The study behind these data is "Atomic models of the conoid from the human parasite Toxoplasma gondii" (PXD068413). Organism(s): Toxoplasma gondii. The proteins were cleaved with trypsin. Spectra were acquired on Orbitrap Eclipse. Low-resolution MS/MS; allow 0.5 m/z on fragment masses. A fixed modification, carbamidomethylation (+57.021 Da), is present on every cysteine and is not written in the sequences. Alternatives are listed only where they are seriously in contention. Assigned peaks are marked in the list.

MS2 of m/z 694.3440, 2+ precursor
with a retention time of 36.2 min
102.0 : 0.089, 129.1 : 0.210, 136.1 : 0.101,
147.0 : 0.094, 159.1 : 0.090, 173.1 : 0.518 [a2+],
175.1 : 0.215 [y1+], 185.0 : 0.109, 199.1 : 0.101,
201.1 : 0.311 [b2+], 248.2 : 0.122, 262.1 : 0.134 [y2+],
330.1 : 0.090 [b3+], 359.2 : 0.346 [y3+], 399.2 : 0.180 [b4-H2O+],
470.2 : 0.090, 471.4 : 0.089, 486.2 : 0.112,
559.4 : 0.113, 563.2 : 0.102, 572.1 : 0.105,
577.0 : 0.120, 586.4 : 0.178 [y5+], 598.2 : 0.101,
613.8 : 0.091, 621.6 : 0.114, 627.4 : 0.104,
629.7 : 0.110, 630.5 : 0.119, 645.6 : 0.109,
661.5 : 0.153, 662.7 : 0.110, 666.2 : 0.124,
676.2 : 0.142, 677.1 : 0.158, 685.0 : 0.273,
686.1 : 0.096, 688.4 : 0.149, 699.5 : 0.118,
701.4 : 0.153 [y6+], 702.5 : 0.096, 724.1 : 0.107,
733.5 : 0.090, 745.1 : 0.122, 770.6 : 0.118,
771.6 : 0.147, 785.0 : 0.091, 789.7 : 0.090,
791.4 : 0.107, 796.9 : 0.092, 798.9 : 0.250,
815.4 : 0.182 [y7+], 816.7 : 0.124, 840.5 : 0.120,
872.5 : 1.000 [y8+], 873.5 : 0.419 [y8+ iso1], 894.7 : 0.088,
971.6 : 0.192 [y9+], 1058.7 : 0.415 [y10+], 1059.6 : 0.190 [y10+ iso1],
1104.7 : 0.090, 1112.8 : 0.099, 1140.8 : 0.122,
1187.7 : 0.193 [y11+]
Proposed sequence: SLESVGNDNLPSR (secure, 99%)
PTMs: none | Theoretical neutral mass: 1386.6739 Da | Mass error: -0.3 ppm | Matched intensity: 45% | Cleavages seen: 10 of 12 | Source protein: Transmembrane protein (TGME49_289880, S8GHQ1) | Organism: Toxoplasma gondii | Order not fixed by the main ion series: S1-L2, N9-L10